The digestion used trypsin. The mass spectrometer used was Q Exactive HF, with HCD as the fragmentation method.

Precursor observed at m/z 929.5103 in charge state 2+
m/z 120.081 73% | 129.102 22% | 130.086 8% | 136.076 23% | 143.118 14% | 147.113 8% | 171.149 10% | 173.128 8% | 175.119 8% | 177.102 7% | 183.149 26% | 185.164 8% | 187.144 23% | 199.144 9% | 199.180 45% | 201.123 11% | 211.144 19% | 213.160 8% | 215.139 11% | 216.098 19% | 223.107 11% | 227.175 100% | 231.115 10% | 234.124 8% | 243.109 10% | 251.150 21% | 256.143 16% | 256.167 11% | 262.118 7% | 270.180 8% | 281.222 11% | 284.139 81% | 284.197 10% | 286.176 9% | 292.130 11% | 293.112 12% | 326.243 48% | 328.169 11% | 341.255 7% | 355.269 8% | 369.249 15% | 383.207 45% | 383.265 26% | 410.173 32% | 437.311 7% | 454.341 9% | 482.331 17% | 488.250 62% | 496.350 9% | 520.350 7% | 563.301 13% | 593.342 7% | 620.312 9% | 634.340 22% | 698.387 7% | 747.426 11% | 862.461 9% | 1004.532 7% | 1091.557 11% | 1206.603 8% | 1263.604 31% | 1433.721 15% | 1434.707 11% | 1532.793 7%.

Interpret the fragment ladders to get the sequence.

The precursor has m/z 929.5103 and charge 2+, which gives a neutral mass of 1857.006 Da.

y ladder, starting at 19.018 for water plus a proton, read from the C-terminus:
y1 147.113: +128.095 = K
y ion 563.301: +416.188 = an unread stretch
y ion 634.340: +71.039 = A
y ion 747.426: +113.086 = L/I
y ion 862.461: +115.035 = D
y ion 1004.532: +142.071 = a mass that would fit A + A
y ion 1091.557: +87.025 = S
y ion 1206.603: +115.046 = a mass that would fit D
y ion 1433.721: +227.118 = possibly L/I + N, or Q + V (order not shown)
y ion 1532.793: +99.072 = V
Last y -> MH+ (whole peptide): 325.22 = an unread stretch

The b series goes from the N-terminus, and its starting value is a proton (1.007):
b2 227.175: +226.168 = a mass that would fit L/I + L/I
b3 326.243: +99.068 = V
b ion 482.331: +156.088 = possibly R, or G + V (order not shown)

From b 482.331, y 1433.721 and the neutral mass: 57.03 = G
From b 482.331, y 1206.603 and the neutral mass: 170.09 = possibly A + V, or G + L/I (order not shown)

Result: [226.168 Da]VVG[170.09 Da][115.046 Da]S[142.071 Da]DLA[416.188 Da]K, incomplete where a mass is shown. L stands for leucine or isoleucine, which have the same mass.

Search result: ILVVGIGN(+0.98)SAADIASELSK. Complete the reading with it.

Gap 226.168 -> IL (226.168)
Gap 170.09 -> IG (170.106)
Gap 115.046 -> N(+0.98) (115.027)
Gap 142.071 -> AA (142.074)
Gap 416.188 -> SELS (416.191)
Total: 1857.010 Da calculated, 1857.006 Da from the precursor.

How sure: 99%
Annotated peaks:
- 227.175: b2
- 326.243: b3
- 199.180: a2
- 1263.604: y13
- 129.102: y1-18
- 634.340: y6
- 482.331: b5
- 1433.721: y15
- 369.249: int. LVVG
- 563.301: y5
- 1091.557: y11
- 747.426: y7
- 256.167: int. VVG
- 862.461: y8
- 454.341: a5
- 270.180: int. VGI
- 147.113: y1
- 1206.603: y12
- 130.086: y1-17
- 1004.532: y10
- 1532.793: y16